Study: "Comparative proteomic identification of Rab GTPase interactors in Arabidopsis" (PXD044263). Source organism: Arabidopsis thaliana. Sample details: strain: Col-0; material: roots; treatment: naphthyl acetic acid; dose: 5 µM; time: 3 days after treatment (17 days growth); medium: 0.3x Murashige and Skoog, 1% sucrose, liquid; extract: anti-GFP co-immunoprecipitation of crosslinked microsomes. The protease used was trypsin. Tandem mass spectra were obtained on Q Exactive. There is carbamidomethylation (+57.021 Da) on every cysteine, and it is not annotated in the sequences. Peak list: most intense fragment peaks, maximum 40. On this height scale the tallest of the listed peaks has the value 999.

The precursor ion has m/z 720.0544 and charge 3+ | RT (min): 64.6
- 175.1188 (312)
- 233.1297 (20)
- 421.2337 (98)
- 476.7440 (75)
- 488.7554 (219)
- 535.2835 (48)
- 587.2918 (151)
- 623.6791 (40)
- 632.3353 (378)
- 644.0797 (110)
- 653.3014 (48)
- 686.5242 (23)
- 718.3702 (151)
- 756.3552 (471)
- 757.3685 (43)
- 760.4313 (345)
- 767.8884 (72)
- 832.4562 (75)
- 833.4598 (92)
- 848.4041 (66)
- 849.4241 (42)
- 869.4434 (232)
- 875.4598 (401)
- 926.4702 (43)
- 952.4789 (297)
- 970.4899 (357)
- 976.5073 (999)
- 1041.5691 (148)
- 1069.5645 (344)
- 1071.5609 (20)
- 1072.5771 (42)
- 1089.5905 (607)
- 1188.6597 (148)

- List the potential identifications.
  AIDRGENLTVLTDKTENLR, probability 99%

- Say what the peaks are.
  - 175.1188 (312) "y1+"
- 233.1297 (20) "unassigned"
- 421.2337 (98) "unassigned"
- 476.7440 (75) "b9-H2O++"
- 488.7554 (219) "y8++"
- 535.2835 (48) "b10++"
- 587.2918 (151) "unassigned"
- 623.6791 (40) "unassigned"
- 632.3353 (378) "y5+"
- 644.0797 (110) "unassigned"
- 653.3014 (48) "unassigned"
- 686.5242 (23) "unassigned"
- 718.3702 (151) "unassigned"
- 756.3552 (471) "b7+"
- 757.3685 (43) "unassigned"
- 760.4313 (345) "y6+"
- 767.8884 (72) "unassigned"
- 832.4562 (75) "unassigned"
- 833.4598 (92) "unassigned"
- 848.4041 (66) "unassigned"
- 849.4241 (42) "unassigned"
- 869.4434 (232) "b8+"
- 875.4598 (401) "y7+"
- 926.4702 (43) "unassigned"
- 952.4789 (297) "b9-H2O+"
- 970.4899 (357) "b9+"
- 976.5073 (999) "y8+"
- 1041.5691 (148) "a10+"
- 1069.5645 (344) "b10+"
- 1071.5609 (20) "unassigned"
- 1072.5771 (42) "y9-NH3+"
- 1089.5905 (607) "y9+"
- 1188.6597 (148) "y10+"

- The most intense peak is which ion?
  It is y8+ at m/z 976.5073: the last 8 residues (TDKTENLR), charge 1+.

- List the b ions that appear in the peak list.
  b7, b8, b9 and b10.

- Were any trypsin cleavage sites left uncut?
  2, on the C-terminal side of R4 and K14.

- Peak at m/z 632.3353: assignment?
  The ion y5+ gives the peak at m/z 632.3353; it corresponds to the last 5 residues (TENLR), charge 1+.